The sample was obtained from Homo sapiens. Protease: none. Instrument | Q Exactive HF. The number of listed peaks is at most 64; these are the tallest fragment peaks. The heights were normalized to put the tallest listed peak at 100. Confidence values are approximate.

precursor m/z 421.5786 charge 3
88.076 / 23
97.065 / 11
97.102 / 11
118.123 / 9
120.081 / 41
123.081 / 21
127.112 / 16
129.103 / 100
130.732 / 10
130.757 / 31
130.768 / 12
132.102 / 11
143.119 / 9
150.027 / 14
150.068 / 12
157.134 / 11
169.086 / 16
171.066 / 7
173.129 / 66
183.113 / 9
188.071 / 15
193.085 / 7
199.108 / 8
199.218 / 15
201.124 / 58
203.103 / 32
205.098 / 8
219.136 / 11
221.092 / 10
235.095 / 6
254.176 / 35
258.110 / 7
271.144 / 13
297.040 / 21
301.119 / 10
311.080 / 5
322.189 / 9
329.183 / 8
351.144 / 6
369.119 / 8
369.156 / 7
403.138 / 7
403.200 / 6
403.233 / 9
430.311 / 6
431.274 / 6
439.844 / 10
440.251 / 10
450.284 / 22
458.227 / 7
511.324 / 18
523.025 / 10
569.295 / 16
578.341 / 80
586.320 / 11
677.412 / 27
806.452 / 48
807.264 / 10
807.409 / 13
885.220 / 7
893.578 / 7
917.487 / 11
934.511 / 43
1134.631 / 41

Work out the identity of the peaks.
ion	m/z
y2 +RF	322.189
y3 +K	450.284
y4 +Q	578.341
y5 +V	677.412
y6 +E	806.452
y7 +Q	934.511
y9 +SI	1134.631
b5	586.320
y7-17	917.487
b2-17	199.108
b4-17	440.251
b5-17	569.295
internal SIQ	329.183
internal SIQE	458.227
imm F	120.081

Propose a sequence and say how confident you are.
KSIQEVQKRF (99%)